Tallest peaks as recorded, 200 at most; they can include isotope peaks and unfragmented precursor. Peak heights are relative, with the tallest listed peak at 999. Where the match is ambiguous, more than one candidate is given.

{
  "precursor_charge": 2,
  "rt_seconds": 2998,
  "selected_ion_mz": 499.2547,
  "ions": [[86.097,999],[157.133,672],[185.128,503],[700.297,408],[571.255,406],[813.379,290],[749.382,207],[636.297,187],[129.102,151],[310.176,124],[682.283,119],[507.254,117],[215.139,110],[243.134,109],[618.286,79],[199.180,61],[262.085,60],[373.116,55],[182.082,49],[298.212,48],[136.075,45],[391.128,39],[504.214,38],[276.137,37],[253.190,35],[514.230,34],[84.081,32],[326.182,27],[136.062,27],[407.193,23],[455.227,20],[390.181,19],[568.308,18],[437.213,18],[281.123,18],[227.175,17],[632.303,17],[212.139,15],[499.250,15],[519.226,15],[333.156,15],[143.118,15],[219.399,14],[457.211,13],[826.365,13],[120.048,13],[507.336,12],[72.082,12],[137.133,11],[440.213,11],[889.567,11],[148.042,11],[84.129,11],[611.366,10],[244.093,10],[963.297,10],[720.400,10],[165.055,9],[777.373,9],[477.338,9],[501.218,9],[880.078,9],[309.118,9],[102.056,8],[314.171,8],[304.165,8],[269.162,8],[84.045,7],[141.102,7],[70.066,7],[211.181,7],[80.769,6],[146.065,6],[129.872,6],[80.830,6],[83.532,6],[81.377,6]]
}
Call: ALIEGGM[+15.9949]KY 0.99
Modifications: oxidation on M7
Chemical formula: C44H72N10O14S
Precursor error: -0.2 ppm
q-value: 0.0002
Source protein: Protein tyrosine phosphatase type IVA 1 (PTP4A1, Q93096)
Identified fragments:
  84.045 immonium E-H2O
  84.081 immonium K-NH3
  86.097 immonium L/I
  102.056 immonium E
  136.075 immonium Y
  157.133 a2
  182.082 y1
  185.128 b2
  199.180 internal-LI-CO
  215.139 internal-IE-CO
  227.175 internal-LI
  243.134 internal-IE
  244.093 internal-EGG
  262.085 internal-GGM[+15.9949]
  276.137 internal-M[+15.9949]K
  298.212 b3
  310.176 y2
  333.156 internal-GM[+15.9949]K
  390.181 internal-GGM[+15.9949]K
  391.128 internal-EGGM[+15.9949]
  407.193 y7++
  455.227 y8-NH3++
  457.211 y3
  507.254 y5-CH4SO
  514.230 y4
  571.255 y5
  636.297 y6-CH4SO
  682.283 y6-H2O
  700.297 y6
  749.382 y7-CH4SO
  813.379 y7

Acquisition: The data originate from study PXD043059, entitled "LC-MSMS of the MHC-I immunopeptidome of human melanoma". Species sampled: Homo sapiens. Sample details: extract: MHC class I immunoprecipitated peptides. Keep in mind that nobody digested this sample with a protease before measuring it. Which instrument? orbitrap.